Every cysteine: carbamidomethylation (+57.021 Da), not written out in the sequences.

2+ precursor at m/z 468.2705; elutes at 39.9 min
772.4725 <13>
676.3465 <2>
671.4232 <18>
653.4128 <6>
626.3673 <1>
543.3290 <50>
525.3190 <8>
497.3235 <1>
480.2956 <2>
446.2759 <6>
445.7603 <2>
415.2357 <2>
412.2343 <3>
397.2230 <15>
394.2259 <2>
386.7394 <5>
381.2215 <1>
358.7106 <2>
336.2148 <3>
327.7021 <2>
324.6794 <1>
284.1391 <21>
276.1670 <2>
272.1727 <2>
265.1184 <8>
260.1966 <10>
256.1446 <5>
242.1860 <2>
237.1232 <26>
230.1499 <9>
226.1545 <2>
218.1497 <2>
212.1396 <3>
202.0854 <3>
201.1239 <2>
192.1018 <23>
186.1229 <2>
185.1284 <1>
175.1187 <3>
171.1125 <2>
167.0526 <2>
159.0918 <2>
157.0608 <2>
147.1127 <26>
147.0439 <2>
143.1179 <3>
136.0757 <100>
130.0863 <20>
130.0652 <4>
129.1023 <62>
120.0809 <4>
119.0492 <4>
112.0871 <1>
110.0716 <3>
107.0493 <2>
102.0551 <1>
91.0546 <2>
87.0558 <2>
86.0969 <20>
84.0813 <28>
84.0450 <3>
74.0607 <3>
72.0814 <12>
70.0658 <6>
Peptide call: YTKPWLK
Estimated confidence: secure, 99%
Other candidates: none in contention
Molecular formula: C47H70N10O10
Error: -1.3 ppm
Explained intensity: 82%
Backbone bonds with an ion: 6 of 6
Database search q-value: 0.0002
Matched peaks: 70.0658 -> Imm-P | 74.0607 -> Imm-T | 84.0813 -> Imm-K-17 | 86.0969 -> Imm-L/I | 129.1023 -> y_1-18 | 130.0863 -> y_1-17 | 136.0757 -> Imm-Y | 147.1127 -> y_1 | 159.0918 -> Imm-W | 212.1396 -> internal TK-18 | 226.1545 -> internal KP | 230.1499 -> internal TK | 237.1232 -> a_2 | 242.1860 -> y_2-18 | 256.1446 -> internal PW-28 | 260.1966 -> y_2 | 265.1184 -> b_2 | 284.1391 -> internal PW | 327.7021 -> y_5-17^2+ | 336.2148 -> y_5^2+ | 386.7394 -> y_6^2+ | 397.2230 -> internal PWL | 412.2343 -> internal KPW | 446.2759 -> y_3 | 525.3190 -> y_4-18 | 543.3290 -> y_4 | 671.4232 -> y_5 | 676.3465 -> b_5 | 772.4725 -> y_6

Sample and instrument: Taxonomy: Segatella baroniae B14. Experimental condition: strain: B14; material: cells; medium: M2-B. For digestion, trypsin was used. Measured on Q Exactive HF (HCD).